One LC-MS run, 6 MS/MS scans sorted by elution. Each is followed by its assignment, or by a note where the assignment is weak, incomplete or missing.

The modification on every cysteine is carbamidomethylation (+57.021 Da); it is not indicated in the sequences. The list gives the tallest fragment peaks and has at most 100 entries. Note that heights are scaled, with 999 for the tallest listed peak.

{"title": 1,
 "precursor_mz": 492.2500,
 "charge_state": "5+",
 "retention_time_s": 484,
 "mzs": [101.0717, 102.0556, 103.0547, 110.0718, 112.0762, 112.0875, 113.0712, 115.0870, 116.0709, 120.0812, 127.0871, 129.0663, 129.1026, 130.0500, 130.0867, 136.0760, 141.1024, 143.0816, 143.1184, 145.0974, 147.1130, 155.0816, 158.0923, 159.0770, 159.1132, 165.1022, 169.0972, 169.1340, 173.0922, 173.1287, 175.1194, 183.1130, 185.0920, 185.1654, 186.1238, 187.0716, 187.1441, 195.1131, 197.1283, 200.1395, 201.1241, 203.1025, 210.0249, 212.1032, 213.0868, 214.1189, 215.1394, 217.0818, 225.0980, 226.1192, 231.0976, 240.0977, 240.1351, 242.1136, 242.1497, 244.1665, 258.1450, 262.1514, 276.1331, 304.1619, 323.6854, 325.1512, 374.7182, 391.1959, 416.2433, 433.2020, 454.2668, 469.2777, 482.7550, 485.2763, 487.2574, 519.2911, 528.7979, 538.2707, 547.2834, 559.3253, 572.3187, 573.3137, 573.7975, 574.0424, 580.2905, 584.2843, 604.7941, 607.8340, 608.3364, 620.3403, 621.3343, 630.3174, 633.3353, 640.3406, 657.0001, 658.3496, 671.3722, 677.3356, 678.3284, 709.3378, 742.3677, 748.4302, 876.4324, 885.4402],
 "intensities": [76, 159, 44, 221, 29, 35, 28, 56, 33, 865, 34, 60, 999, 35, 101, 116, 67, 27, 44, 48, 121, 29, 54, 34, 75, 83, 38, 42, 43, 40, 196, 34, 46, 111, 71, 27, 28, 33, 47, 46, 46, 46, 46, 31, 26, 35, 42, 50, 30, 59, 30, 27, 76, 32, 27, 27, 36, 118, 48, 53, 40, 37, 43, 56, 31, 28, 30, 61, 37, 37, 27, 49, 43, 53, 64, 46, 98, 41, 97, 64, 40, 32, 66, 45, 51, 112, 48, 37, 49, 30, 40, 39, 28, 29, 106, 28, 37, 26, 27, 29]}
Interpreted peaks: 175.1194 (y1 +R), 262.1514 (y2 +S), 391.1959 (y3 +E), 519.2911 (y4 +K), 620.3403 (y5 +T), 748.4302 (y6 +K), 374.7182 (y6++), 482.7550 (y8++ +SE), 547.2834 (y9++ +E), 604.7941 (y10++ +D), 678.3284 (y11++ +F), 742.3677 (y12++ +K), 276.1331 (b2 +FQ), 158.0923 (y1-NH3), 538.2707 (y9-H2O++), 876.4324 (y15-NH3++), 101.0717 (Q immonium), 102.0556 (E immonium), 112.0875 (R-NH3 immonium), 120.0812 (F immonium)
Candidates:
1. FQN(deam)VAKEGVKFDESEKTKESR, 0.85
2. FQNVAKEGVKFDESEKTKESR isolated at M+1, 0.05
3. FQ(deam)NVAKEGVKFDESEKTKESR, 0.05
PTMs: deamidation on N3; Elemental formula: C106H169N29O38; Precursor neutral mass: 2456.214 Da; Order not fixed by the main ion series: F1-Q2, N3-V9, S14-E15

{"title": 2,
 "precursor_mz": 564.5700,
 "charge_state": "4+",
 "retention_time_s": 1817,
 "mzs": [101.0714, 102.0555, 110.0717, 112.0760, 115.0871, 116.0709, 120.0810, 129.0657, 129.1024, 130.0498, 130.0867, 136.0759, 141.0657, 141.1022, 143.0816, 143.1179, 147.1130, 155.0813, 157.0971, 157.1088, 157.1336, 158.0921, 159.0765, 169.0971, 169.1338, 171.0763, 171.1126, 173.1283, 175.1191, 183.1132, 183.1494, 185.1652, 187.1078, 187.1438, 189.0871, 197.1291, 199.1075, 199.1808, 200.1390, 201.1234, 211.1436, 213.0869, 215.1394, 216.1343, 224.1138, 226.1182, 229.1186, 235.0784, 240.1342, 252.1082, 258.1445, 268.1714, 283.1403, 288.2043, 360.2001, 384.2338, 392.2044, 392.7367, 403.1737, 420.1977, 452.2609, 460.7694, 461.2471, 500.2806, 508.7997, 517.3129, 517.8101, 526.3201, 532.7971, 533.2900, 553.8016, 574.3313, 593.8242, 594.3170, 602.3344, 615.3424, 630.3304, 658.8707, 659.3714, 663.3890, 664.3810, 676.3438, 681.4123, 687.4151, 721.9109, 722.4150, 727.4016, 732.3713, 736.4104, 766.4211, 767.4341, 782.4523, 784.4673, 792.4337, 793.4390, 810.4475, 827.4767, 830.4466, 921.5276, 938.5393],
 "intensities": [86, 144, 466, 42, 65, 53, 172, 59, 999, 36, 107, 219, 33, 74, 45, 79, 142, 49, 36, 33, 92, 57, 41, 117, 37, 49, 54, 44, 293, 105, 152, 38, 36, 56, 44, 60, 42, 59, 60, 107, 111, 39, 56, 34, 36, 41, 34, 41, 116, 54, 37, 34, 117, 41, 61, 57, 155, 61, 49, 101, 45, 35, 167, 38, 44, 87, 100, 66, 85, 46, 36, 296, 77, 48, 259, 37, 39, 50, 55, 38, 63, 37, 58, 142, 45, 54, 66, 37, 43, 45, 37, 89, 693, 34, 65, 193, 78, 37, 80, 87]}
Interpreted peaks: 175.1191 (y1 +R), 360.2001 (y3 +GQ), 461.2471 (y4 +T), 574.3313 (y5 +L), 687.4151 (y6 +L), 784.4673 (y7 +P), 392.7367 (y7++), 921.5276 (y8 +H), 553.8016 (y10++ +AN), 602.3344 (y11++ +P), 658.8707 (y12++ +L), 384.2338 (b3 +QVR), 681.4123 (b6 +PVT), 810.4475 (b7 +E), 938.5393 (b8 +K), 526.3201 (b9++ +L), 157.1088 (y1-H2O), 158.0921 (y1-NH3), 767.4341 (y7-NH3), 452.2609 (y8-H2O++), 593.8242 (y11-NH3++), 663.3890 (b6-H2O), 664.3810 (b6-NH3), 792.4337 (b7-H2O), 460.7694 (b8-H2O++), 517.3129 (b9-H2O++), 517.8101 (b9-NH3++), 727.4016 (b13-NH3++), 101.0714 (a1), 200.1390 (a2), 782.4523 (a7), 141.0657 (int TG-H2O), 141.1022 (int PA-CO), 159.0765 (int TG), 169.0971 (int PA), 169.1338 (int PV-CO), 173.1283 (int VT-CO), 183.1132 (int VT-H2O), 183.1494 (int LP-CO), 187.1438 (int LT-CO), 197.1291 (int PV), 201.1234 (int VT), 211.1436 (int LP), 215.1394 (int LT), 224.1138 (int NH-CO), 240.1342 (int EK-H2O), 252.1082 (int NH), 258.1445 (int EK), 283.1403 (int PAN), 420.1977 (int PANH), 102.0555 (E immonium), 110.0717 (H immonium), 659.3714 (y12++ iso1), 793.4390 (b7-H2O iso1)
Candidates:
1. QVRPVTEKLPANHPLLTGQR isolated at M+1, 0.55
2. QVRPVTEKLPAN(deam)HPLLTGQR, 0.30
Precursor neutral mass: 2254.251 Da (M+1 peak)

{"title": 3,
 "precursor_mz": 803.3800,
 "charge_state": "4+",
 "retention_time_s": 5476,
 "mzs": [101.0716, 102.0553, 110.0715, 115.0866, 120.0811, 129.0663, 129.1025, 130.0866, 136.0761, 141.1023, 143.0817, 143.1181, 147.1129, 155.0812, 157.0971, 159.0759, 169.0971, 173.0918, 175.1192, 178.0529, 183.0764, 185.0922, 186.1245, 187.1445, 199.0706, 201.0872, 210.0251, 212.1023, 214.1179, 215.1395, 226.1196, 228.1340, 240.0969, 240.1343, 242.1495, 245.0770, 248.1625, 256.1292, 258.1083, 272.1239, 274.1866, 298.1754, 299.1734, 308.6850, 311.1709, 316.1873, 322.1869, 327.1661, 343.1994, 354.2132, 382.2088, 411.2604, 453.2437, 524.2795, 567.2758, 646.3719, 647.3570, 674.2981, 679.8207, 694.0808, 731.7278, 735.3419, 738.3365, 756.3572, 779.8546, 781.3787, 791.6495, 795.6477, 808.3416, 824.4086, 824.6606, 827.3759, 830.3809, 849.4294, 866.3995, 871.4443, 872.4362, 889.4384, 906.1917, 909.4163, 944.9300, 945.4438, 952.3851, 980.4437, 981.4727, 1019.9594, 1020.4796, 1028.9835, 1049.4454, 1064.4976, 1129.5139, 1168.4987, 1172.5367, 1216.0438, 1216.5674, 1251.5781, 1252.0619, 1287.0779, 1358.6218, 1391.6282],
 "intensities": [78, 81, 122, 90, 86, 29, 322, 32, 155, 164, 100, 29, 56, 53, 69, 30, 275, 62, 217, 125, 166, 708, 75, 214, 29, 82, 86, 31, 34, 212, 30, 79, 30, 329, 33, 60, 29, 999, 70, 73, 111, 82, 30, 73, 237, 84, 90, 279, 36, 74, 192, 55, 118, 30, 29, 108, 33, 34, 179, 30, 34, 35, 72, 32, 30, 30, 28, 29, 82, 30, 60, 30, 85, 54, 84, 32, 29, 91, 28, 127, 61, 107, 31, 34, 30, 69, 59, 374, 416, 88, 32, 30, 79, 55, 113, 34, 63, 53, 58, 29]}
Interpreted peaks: 175.1192 (y1 +R), 274.1866 (y2 +V), 646.3719 (y5 +SRE), 889.4384 (y7 +QD), 1358.6218 (y12), 679.8207 (y12++), 779.8546 (y14++ +AE), 830.3809 (y15++ +T), 909.4163 (y17++ +SA), 944.9300 (y18++ +A), 980.4437 (y19++ +A), 1028.9835 (y20++ +P), 1064.4976 (y21++ +A), 1172.5367 (y23++ +SE), 1216.0438 (y24++ +S), 1287.0779 (y26++ +AA), 1251.5781 (b15), 871.4443 (y7-H2O), 872.4362 (y7-NH3), 735.3419 (y13-H2O++), 1019.9594 (y20-H2O++), 1020.4796 (y20-NH3++), 849.4294 (b11-H2O), 214.1179 (int AAA), 240.0969 (int EAG-H2O), 240.1343 (int AAP), 258.1083 (int EAG), 311.1709 (int AAAP), 327.1661 (int PAAS), 382.2088 (int PAAAA), 453.2437 (int PAAAAA), 101.0716 (Q immonium), 102.0553 (E immonium)
Candidates:
1. (carb)-AAAAPAAAAASSEAPAASATAEPEAGDQDSREVR, 0.90
PTMs: carbamylation on the N-terminus; Elemental formula: C129H208N42O54; Precursor neutral mass: 3209.491 Da; Order not fixed by the main ion series: A1-A8, S12-E13, S18-A19, A21-E22, P23-D27, Q28-D29, S30-E32

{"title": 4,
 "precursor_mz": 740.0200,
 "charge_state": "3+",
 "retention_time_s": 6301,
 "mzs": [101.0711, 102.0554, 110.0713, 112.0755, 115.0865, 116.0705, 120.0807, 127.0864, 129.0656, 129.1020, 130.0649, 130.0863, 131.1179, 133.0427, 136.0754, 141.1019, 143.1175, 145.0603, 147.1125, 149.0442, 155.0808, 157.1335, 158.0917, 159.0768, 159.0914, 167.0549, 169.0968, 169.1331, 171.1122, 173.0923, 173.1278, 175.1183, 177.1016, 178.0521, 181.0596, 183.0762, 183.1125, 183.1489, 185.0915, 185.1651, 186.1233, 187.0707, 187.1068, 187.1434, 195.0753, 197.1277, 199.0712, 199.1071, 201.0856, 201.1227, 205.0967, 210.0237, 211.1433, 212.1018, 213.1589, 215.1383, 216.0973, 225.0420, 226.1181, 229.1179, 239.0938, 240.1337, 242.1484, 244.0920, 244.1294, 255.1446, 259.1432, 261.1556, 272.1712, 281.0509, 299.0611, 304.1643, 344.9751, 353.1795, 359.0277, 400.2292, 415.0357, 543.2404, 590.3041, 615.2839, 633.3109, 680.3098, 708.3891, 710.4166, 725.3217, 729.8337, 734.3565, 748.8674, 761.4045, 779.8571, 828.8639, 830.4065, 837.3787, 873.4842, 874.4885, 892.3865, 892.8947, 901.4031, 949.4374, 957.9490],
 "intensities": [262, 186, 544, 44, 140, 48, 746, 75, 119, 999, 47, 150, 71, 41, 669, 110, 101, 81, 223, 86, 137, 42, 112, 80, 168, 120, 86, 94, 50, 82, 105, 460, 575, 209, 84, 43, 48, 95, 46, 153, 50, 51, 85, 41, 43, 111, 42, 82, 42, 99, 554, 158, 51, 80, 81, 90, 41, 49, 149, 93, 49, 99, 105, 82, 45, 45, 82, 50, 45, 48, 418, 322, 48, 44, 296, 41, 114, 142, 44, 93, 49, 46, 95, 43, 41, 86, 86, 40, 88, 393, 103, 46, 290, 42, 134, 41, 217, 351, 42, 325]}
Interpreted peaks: 175.1183 (y1 +R), 543.2404 (y4 +HCA), 615.2839 (y9++), 779.8571 (y12++ +TVE), 837.3787 (y13++ +D), 901.4031 (y14++ +Q), 957.9490 (y15++ +L), 205.0967 (b2 +GF), 304.1643 (b3 +V), 158.0917 (y1-NH3), 828.8639 (y13-NH3++), 892.3865 (y14-H2O++), 892.8947 (y14-NH3++), 949.4374 (y15-NH3++), 177.1016 (a2), 101.0711 (Q immonium), 102.0554 (E immonium), 110.0713 (H immonium), 120.0807 (F immonium), 133.0427 (C(cam) immonium)
Candidates:
1. GFVLQDTVEQLRCEHCAR, 0.90
PTMs: only the fixed ones; Elemental formula: C92H148N30O30S2; Precursor neutral mass: 2217.038 Da; Order not fixed by the main ion series: G1-F2, T7-E9, Q10-E14, H15-A17

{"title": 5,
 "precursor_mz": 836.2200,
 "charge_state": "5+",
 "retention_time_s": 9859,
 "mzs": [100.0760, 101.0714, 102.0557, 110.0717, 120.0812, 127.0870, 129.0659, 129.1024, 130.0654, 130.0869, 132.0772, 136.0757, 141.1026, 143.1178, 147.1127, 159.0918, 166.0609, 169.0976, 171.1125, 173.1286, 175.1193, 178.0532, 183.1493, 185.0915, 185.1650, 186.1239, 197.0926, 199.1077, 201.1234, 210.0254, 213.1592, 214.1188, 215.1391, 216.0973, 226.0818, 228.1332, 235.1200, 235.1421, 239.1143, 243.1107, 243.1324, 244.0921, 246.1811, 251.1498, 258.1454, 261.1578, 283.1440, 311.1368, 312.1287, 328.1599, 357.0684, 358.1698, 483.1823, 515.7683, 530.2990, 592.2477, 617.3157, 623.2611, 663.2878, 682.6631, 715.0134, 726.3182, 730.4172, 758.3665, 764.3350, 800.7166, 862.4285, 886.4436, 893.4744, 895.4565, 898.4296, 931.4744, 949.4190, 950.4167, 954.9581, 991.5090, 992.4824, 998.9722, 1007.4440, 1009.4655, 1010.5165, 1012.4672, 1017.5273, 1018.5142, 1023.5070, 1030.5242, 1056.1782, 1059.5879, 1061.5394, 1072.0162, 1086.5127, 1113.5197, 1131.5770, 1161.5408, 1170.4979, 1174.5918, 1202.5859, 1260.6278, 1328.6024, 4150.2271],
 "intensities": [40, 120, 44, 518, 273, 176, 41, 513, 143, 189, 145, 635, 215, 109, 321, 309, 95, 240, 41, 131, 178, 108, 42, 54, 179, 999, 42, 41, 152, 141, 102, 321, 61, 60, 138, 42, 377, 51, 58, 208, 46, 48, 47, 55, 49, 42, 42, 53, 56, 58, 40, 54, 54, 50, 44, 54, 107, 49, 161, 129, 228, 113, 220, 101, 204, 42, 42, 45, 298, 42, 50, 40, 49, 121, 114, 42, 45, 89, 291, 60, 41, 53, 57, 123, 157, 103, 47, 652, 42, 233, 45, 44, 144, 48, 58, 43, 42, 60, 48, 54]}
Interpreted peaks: 147.1127 (y1 +K), 246.1811 (y2 +V), 617.3157 (y5 +NEQ), 730.4172 (y6 +L), 893.4744 (y7 +Y), 1030.5242 (y8 +H), 515.7683 (y8++), 1131.5770 (y9 +T), 1260.6278 (y10 +E), 898.4296 (y14++), 954.9581 (y15++ +L), 1023.5070 (y16++ +H), 682.6631 (y16+++), 1072.0162 (y17++ +P), 715.0134 (y17+++), 214.1188 (b2 +NV), 328.1599 (b3 +N), 1017.5273 (b18++), 129.1024 (y1-H2O), 130.0869 (y1-NH3), 197.0926 (b2-NH3), 311.1368 (b3-NH3), 186.1239 (a2), 173.1286 (int SL-CO), 201.1234 (int SL), 215.1391 (int LE-CO), 216.0973 (int QS), 226.0818 (int NE-H2O), 228.1332 (int LN), 235.1200 (int PH), 239.1143 (int TH), 243.1107 (int NQ), 243.1324 (int LE), 244.0921 (int NE), 251.1498 (int LH), 261.1578 (int FI), 358.1698 (int DKN), 623.2611 (int PHLCD), 101.0714 (Q immonium), 102.0557 (E immonium), 110.0717 (H immonium), 120.0812 (F immonium), 136.0757 (Y immonium)
Candidates:
1. NVNQSLLELHKLATDKNDPHLCDFIETHYLNEQVK isolated at M+1, 0.50
2. NVNQSLLELHKLATDKN(deam)DPHLCDFIETHYLNEQVK, 0.25
3. NVNQ(deam)SLLELHKLATDKNDPHLCDFIETHYLNEQVK, 0.15
Precursor neutral mass: 4176.064 Da (M+1 peak)

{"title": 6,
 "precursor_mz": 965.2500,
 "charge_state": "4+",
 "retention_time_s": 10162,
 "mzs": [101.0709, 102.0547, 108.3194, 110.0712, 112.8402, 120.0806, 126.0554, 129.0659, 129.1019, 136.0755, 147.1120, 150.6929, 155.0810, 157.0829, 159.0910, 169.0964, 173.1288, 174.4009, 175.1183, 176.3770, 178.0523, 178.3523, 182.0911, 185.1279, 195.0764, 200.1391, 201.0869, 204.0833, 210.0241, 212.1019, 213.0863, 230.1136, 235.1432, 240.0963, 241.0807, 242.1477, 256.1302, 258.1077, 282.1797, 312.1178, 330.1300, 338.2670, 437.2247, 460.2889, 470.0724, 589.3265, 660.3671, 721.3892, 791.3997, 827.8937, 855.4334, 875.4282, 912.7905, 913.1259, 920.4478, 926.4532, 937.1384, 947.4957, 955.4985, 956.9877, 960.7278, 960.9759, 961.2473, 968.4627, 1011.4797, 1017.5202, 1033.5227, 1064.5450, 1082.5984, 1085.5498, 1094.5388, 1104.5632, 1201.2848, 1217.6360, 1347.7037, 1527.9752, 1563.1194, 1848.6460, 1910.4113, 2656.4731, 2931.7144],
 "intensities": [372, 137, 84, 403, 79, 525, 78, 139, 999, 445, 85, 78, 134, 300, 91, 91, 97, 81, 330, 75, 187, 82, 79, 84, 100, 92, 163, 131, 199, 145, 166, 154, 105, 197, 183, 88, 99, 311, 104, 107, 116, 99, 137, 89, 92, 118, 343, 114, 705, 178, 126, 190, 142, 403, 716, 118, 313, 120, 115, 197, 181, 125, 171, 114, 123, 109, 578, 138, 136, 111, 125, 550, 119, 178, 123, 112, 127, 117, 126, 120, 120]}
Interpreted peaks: 175.1183 (y1 +R), 460.2889 (y4 +LTA), 589.3265 (y5 +E), 660.3671 (y6 +A), 791.3997 (y7 +M), 920.4478 (y8 +E), 1033.5227 (y9 +L), 1104.5632 (y10 +A), 1217.6360 (y11 +L), 258.1077 (b2 +QE), 240.0963 (b2-H2O), 241.0807 (b2-NH3), 312.1178 (b3-NH3), 101.0709 (a1), 230.1136 (a2), 960.7278 (p-NH3++++), 330.1300 (int EAE), 102.0547 (E immonium), 960.9759 (p-NH3++++ iso1)
Candidates:
1. QEAEEAKEALLQASRDQKKTQEQLALEMAELTAR isolated at M+1, 0.85
PTMs: none; Elemental formula: C161H274N48O59S; Precursor neutral mass: 3856.971 Da (M+1 peak); Order not fixed by the main ion series: Q1-E2, A3-Q23, L31-A33

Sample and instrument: Sample: Homo sapiens. Recorded for this sample: material: peripheral blood mononuclear cells; treatment: inflammatory stimulation; extract: cytoplasmic protein fraction; method: Q Exactive, shotgun LC-MS/MS. The proteins had been digested by trypsin. Fragmentation: HCD.